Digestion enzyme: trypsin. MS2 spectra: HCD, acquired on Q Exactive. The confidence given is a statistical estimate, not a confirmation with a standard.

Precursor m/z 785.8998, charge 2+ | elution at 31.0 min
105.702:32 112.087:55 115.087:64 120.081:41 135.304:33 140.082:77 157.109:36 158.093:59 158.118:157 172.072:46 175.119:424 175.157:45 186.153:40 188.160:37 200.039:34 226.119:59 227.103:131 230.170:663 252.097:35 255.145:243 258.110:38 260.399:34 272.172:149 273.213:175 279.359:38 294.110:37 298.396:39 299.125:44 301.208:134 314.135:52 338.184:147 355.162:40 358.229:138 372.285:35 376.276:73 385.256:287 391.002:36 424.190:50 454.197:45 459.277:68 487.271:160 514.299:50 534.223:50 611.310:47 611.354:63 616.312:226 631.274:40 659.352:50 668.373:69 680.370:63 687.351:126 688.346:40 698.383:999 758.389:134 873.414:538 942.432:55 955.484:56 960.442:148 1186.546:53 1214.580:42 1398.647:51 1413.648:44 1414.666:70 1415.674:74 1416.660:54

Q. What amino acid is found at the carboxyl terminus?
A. R = arginine.

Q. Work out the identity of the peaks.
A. 112.087 (imm. R-NH3), 157.109 (y1-H2O), 158.093 (y1-NH3), 175.119 (y1), 227.103 (PE internal), 230.170 (whole tag), 255.145 (y2-NH3), 258.110 (AAD internal), 272.172 (y2), 273.213 (a1), 301.208 (b1), 314.135 (SPE internal), 358.229 (b2), 385.256 (y3), 459.277 (a3), 487.271 (b3), 514.299 (y4), 611.354 (y5), 616.312 (b4), 659.352 (a5), 680.370 (y6-H2O), 687.351 (b5), 698.383 (y6), 758.389 (b6), 873.414 (b7), 942.432 (b8-H2O), 955.484 (y9), 960.442 (b8), 1186.546 (b10)

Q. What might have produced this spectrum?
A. [TMT6plex]-AGEEAADSPELPR 99%